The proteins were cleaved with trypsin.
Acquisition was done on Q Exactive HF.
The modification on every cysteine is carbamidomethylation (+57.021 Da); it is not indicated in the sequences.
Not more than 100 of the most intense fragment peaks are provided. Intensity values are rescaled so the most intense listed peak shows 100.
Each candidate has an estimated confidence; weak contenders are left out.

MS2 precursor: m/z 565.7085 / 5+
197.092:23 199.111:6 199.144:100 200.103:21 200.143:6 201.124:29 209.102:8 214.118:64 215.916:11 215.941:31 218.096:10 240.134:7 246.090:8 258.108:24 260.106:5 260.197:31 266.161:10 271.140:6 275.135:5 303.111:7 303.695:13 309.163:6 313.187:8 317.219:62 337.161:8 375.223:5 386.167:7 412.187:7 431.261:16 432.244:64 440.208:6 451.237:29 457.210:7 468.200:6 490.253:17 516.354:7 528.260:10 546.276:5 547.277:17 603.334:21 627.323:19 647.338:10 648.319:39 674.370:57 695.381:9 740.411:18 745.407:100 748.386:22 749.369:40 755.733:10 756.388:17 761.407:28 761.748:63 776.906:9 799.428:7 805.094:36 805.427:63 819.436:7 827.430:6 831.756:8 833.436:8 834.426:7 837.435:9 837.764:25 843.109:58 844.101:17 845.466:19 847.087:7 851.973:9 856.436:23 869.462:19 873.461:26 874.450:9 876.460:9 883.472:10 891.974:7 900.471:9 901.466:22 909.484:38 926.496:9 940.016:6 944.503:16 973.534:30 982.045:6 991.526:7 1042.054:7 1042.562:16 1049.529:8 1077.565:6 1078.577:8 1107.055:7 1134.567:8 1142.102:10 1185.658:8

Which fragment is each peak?
y2+ +IK 260.197, y3+ +G 317.219, y4+ +N[Deamidated] 432.244, y5+ +D 547.277, y6+ +T 648.319, y7+ +T 749.369, y11+ 1185.658, y16++ 909.484, y17++ +K 973.534, y18++ +H 1042.054, y21+++ +GAA 761.407, y22+++ +M 805.094, y23+++ +N 843.109, b2+ +VV 199.144, b18++ 982.045, y16-H2O++ 900.471, internal GAA 200.103, internal MGA 260.106, internal NMG 303.111, internal VVN 313.187, internal GAAH 337.161, y21+++ M+1 761.748, y22+++ M+1 805.427, y18++ M+1 1042.562

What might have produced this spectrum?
{"VVVNMGAAHKNQAYRPLLLTTDN[Deamidated]GIK": "confident, 98%"}

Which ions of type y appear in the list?
y2, y3, y4, y5, y6, y7, y11, y16, y17, y18, y21, y22 and y23.

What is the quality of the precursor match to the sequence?
Error in ppm: -0.1 (calculated m/z 565.7086).

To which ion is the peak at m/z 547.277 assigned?
m/z 547.277 is assigned as y5+, that is, the last 5 residues (DNGIK), charge 1+.